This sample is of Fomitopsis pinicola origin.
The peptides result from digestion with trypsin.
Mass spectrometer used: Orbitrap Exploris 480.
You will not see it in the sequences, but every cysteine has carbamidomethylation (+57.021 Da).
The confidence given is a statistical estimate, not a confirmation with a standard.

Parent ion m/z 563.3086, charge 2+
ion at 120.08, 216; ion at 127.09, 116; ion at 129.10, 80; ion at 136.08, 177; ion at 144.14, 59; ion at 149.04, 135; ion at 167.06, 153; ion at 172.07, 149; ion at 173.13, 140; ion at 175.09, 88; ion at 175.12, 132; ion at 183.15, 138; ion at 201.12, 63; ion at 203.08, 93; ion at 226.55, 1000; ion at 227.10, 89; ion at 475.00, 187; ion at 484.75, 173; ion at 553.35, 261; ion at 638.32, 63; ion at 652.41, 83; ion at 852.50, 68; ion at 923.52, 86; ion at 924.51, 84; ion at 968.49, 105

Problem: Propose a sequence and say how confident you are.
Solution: AMAAEVPALPR
ID confidence: almost certain

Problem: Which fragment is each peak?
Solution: 175.12 is y1 | 553.35 is y5 | 652.41 is y6 | 852.50 is y8 | 923.52 is y9 | 203.08 is b2 | 175.09 is a2

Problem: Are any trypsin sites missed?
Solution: It has none.

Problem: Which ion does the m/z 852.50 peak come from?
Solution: The ion y8 gives the peak at m/z 852.50; it corresponds to the last 8 residues (AEVPALPR), charge 1+.

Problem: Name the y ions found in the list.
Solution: y1, y5, y6, y8 and y9.